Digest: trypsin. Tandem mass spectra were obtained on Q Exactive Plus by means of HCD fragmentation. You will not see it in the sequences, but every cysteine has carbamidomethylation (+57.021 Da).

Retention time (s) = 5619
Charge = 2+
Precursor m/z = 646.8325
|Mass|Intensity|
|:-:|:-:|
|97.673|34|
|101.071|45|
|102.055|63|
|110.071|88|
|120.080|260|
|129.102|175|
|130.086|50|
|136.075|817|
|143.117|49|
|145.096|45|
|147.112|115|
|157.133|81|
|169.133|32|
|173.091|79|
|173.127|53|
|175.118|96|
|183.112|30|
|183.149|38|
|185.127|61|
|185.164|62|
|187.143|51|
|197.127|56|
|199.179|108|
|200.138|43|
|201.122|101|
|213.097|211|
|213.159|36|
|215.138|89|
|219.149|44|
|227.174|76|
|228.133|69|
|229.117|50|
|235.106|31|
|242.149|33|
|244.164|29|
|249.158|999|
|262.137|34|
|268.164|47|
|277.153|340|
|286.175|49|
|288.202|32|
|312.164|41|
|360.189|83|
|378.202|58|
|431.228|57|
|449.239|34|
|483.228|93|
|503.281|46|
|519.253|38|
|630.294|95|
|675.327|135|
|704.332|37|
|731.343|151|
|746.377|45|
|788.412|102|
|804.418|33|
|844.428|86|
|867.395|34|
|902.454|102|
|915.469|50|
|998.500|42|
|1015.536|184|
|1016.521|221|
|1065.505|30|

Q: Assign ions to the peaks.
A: [(213.097, "y2"), (312.164, "y3"), (483.228, "y5"), (630.294, "y6"), (731.343, "y7"), (844.428, "y8"), (915.469, "y9"), (1016.521, "y10"), (277.153, "b2"), (378.202, "b3"), (449.239, "b4"), (998.500, "y10-H2O"), (360.189, "b3-H2O"), (431.228, "b4-H2O"), (249.158, "a2"), (145.096, "int. TA-CO"), (157.133, "int. AL-CO"), (173.091, "int. TA"), (185.127, "int. AL"), (187.143, "int. IT-CO"), (197.127, "int. IT-H2O"), (215.138, "int. IT"), (268.164, "int. ITA-H2O"), (286.175, "int. ITA"), (110.071, "imm(H)"), (120.080, "imm(F)"), (136.075, "imm(Y)")]

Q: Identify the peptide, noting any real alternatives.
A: YITALTFGNVHG, 0.99

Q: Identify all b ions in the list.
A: b2, b3 and b4.